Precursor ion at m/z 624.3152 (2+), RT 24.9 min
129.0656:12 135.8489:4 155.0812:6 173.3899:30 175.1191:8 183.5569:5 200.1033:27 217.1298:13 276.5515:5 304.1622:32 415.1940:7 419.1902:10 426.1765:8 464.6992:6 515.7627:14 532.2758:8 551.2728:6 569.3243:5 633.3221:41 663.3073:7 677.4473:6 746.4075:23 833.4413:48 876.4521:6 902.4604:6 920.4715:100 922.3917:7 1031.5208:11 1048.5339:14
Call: GAAQSSITLDER (prob. 99%)
PTMs: none; Formula: C50H86N16O21; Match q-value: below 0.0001; Protein: Uncharacterized protein (FEAC_14830, A0A0D8FU88); Location: 120-131; Precursor neutral mass: 1246.616 Da; Peptide ends: one end was not made by the enzyme
Explained peaks: y8 (920.4715); y7 (833.4413); y5 (633.3221); y2 (304.1622); b3 (200.1033); y6 (746.4075); y9-H2O 2+ (515.7627); y9 (1048.5339); b2 (129.0656); y3 (419.1902); y1 (175.1191); y4 (532.2758); b5 (415.1940); y8-H2O (902.4604)

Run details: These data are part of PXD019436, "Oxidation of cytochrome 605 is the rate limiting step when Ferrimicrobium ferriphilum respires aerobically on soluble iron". Material from Ferrimicrobium acidiphilum DSM 19497 was analysed. Recorded for this sample: run type: fraction series; strain: DSM 19497; material: cells; fraction: basic reverse phase fraction 03. Proteolysis: trypsin. The measurements used Orbitrap Fusion as the mass spectrometer and HCD for fragmentation.